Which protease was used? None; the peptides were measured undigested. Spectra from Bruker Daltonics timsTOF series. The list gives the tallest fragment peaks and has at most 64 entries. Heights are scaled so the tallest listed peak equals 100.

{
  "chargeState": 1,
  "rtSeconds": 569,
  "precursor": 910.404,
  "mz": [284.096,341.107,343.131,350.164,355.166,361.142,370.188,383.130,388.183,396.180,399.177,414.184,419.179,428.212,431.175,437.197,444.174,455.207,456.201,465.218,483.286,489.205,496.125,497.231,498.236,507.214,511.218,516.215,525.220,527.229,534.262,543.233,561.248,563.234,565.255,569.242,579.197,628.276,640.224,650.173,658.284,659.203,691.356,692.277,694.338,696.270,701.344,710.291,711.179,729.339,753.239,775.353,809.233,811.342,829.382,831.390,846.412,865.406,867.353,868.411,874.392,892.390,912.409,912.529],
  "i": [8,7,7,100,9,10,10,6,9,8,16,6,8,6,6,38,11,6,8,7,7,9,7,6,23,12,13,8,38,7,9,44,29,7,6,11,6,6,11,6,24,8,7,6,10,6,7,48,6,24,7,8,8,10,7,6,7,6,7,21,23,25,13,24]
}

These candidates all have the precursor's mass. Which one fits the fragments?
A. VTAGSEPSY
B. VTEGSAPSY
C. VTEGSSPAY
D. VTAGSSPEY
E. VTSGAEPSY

Option C: VTEGSSPAY.

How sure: secure
Annotation: 350.164 is y(3)+, 437.197 is y(4)+, 710.291 is y(7)+, 811.342 is y(8)+, 561.248 is b(6)+, 658.284 is b(7)+, 729.339 is b(8)+, 419.179 is y(4)-H2O+, 563.234 is y(6)-H2O+, 692.277 is y(7)-H2O+, 456.201 is b(5)-H2O+, 543.233 is b(6)-H2O+, 701.344 is a(8)+, 892.390 is precursor-H2O+